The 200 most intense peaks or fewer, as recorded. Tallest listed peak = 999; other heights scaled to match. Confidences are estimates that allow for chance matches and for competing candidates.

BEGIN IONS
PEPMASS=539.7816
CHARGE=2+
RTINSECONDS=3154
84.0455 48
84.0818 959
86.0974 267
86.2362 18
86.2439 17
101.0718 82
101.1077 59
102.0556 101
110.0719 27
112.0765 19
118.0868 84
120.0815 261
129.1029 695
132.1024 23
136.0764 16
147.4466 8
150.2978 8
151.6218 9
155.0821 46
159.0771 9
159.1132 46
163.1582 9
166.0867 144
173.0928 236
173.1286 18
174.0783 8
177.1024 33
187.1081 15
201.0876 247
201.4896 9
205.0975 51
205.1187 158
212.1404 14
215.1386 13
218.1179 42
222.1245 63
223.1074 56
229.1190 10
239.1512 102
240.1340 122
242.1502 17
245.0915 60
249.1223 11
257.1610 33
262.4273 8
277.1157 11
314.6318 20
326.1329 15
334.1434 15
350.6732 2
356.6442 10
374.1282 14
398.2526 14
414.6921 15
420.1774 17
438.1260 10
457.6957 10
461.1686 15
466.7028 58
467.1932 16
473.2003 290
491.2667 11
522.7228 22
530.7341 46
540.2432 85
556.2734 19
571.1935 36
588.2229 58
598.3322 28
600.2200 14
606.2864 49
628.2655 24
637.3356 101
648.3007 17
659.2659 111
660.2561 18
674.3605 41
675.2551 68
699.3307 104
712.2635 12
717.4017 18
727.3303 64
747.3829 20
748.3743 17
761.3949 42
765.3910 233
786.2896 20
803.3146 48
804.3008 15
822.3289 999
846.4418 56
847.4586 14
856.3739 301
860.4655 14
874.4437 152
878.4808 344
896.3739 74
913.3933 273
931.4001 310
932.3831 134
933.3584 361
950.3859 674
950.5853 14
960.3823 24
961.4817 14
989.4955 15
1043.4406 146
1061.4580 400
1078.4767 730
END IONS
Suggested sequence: AEIQRFESV
Estimated confidence: very high
Other contenders: nothing close
Mods: none
Chemical formula: C47H75N13O16
Calculated mass: 1077.5455 Da
Precursor mass error: +2.9 ppm
Backbone bonds with an ion: 6 of 8
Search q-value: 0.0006
Order not shown by the fragments: A1-E2, F6-E7
Fragment ions: 84.0455 -> imm E-H2O; 86.0974 -> imm L/I; 101.0718 -> imm Q; 102.0556 -> imm E; 118.0868 -> y1; 120.0815 -> imm F; 173.0928 -> a2; 187.1081 -> y2-H2O; 201.0876 -> b2; 205.1187 -> y2; 398.2526 -> internal IQR; 598.3322 -> b5; 637.3356 -> y5; 747.3829 -> y6-H2O; 765.3910 -> y6; 860.4655 -> y7-H2O; 874.4437 -> b7; 878.4808 -> y7; 961.4817 -> b8

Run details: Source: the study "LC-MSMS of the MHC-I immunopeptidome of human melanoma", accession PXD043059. Biological source: Homo sapiens. Experimental condition: extract: MHC class I immunoprecipitated peptides. The peptides were measured without protease digestion. Mass spectrometer used: orbitrap.